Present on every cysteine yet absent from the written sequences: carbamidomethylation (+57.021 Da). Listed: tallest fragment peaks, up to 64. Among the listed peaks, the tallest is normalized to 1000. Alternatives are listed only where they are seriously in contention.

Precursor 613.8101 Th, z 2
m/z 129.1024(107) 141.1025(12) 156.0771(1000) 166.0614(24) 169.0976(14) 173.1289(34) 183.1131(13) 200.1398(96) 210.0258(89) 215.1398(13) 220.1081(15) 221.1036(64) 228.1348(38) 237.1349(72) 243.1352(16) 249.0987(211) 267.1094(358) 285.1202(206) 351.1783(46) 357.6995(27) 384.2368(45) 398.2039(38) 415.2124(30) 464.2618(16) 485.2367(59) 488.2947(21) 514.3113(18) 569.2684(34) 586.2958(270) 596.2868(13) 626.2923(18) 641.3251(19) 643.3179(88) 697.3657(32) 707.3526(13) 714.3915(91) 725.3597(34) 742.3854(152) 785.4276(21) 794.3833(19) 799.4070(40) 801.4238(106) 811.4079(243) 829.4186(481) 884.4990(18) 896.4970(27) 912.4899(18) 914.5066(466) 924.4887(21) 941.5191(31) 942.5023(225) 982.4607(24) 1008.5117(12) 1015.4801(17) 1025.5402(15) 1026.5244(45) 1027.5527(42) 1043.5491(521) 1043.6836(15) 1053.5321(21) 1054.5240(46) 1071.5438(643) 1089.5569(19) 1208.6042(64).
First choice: NIRSDGVSIEH
Probability: 99%
Other contenders: none close
Mods: none; Molecular formula: C50H83N17O19; Precursor mass error: +0.4 ppm; Protein's organism: Caenorhabditis elegans; Specificity: one end was not made by the enzyme
Assigned peaks:
156.0771  y1
1071.5438  b10
1043.5491  a10
829.4186  b8
914.5066  a9
267.1094  y2-H2O
586.2958  b5
811.4079  b8-H2O
942.5023  b9
285.1202  y2
742.3854  b7
801.4238  a8
200.1398  a2
714.3915  a7
643.3179  b6
485.2367  y4
1054.5240  b10-NH3
384.2368  b3
398.2039  y3
228.1348  b2
569.2684  b5-NH3
725.3597  b7-NH3
415.2124  b8^2+
982.4607  y9-NH3
1053.5321  b10-H2O
924.4887  b9-H2O
641.3251  y6
626.2923  b6-NH3
243.1352  IE internal
215.1398  IE-CO internal

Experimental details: Sampled organism(s): Caenorhabditis elegans. Recorded for this sample: strain: syp-4::ha(ie29); gfp::cosa-1(meIs8); genotype: HA-tagged SYP-4, GFP-tagged COSA-1; material: meiotic nuclei from germline; time: young adult (48 hours after L1); medium: peptone-enriched nematode growth medium with E. coli OP50; treatment: bait: anti-HA antibody (SYP-4::HA); extract: anti-HA immunoprecipitation, in-gel digestion. Protein digestion was performed with chymotrypsin.